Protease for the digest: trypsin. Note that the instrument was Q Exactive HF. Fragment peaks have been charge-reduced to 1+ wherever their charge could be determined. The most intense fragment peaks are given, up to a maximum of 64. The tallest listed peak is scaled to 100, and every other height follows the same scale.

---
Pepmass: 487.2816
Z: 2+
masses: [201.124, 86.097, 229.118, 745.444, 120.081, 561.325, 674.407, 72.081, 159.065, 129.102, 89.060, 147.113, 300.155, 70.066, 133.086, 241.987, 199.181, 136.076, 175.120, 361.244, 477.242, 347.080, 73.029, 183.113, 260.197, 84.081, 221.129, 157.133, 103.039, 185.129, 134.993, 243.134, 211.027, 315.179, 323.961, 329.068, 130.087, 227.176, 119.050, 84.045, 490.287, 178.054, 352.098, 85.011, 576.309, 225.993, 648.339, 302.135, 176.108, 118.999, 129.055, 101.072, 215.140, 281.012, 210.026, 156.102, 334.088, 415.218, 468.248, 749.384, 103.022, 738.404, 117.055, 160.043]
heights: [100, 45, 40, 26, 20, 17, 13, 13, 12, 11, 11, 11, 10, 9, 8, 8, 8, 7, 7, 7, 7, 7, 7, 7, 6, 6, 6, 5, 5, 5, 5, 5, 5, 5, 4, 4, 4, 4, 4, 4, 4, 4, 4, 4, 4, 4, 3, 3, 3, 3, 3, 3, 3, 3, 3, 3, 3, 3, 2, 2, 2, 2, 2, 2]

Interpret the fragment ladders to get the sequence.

Charge 2+ and m/z 487.2816 put the neutral mass of the precursor at 972.549 Da.

Start at 19.018 (water plus a proton) and follow the y series from the C-terminus:
y1 147.113: +128.095 = K
y2 260.197: +113.084 = L/I
y3 361.244: +101.047 = T
y4 490.287: +129.043 = E
y5 561.325: +71.038 = A
y6 674.407: +113.082 = L/I
y7 745.444: +71.037 = A
From the final y ion to the full peptide (MH+): 228.11 = tentatively D + L/I, or E + V, or M + P, order unknown

b ions read from the N-terminal end; the starting point is a proton (1.007):
b2 229.118: +228.111 = tentatively D + L/I, or E + V, or M + P, order unknown
b3 300.155: +71.037 = A

Putting the steps together: {228.111}ALAETLK. This is not a full sequence. L is written for L/I.

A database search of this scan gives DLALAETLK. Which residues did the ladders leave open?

228.111 Da is DL, whose residues add up to 228.111.
Whole peptide: calculated 972.549 Da, measured 972.549.

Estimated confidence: 99%
Matched peaks: a2 201.124, imm(L/I) 86.097, b2 229.118, y7 745.444, y5 561.325, y6 674.407, y1-H2O 129.102, y1 147.113, b3 300.155, y3 361.244, y2 260.197, imm(K-NH3) 84.081, int. LA-CO 157.133, int. LA 185.129, y1-NH3 130.087, imm(E-H2O) 84.045, y4 490.287, int. AET 302.135, int. TL 215.140, int. LAET 415.218